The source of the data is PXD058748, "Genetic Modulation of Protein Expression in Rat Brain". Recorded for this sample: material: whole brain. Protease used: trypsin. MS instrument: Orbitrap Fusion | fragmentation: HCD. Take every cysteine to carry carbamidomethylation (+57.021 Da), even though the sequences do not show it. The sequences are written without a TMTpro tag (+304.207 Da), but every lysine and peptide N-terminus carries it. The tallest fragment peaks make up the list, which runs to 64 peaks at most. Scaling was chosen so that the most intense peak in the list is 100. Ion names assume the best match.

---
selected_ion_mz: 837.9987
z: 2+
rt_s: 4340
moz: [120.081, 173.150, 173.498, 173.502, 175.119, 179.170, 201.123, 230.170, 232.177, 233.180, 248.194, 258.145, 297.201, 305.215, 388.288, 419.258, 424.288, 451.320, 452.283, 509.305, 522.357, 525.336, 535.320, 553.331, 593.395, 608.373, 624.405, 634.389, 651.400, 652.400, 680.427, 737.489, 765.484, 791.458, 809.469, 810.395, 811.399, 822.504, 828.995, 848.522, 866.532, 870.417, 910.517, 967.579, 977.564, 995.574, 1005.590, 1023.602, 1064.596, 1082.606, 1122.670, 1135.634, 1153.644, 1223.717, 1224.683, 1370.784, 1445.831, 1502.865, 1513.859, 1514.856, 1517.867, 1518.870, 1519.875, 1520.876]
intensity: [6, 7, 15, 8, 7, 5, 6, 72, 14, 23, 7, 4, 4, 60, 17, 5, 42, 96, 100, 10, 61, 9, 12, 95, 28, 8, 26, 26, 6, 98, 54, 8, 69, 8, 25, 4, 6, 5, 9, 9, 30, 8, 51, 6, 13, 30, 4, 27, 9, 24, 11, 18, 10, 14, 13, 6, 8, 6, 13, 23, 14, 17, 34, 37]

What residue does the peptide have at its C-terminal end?
Residue: lysine (K).

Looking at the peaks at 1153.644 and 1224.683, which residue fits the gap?
The step is 71.039; alanine (A) has residue mass 71.037 and matches it.

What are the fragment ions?
y1 +K: 451.32
y2 +A: 522.36
y3 +A: 593.40
y4 +S: 680.43
y5 +E: 809.47
y6 +T: 910.52
y7 +L: 1023.60
y8 +V: 1122.67
y9 +T: 1223.72
b1 +F: 452.28
b2 +T: 553.33
b3 +V: 652.40
b4 +L: 765.48
b5 +T: 866.53
b6 +E: 995.57
b7 +S: 1082.61
b8 +A: 1153.64
b9 +A: 1224.68
y5-H2O: 791.46
y7-H2O: 1005.59
b2-H2O: 535.32
b3-H2O: 634.39
b5-H2O: 848.52
b6-H2O: 977.56
b7-H2O: 1064.60
b8-H2O: 1135.63
a1: 424.29
a2: 525.34
a3: 624.41
a4: 737.49
a6: 967.58
prec-H2O^2: 829.00
TV internal: 201.12
immonium F: 120.08
tag ion: 305.22

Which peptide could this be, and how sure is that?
{"FTVLTESAAK": "confident, 99%"}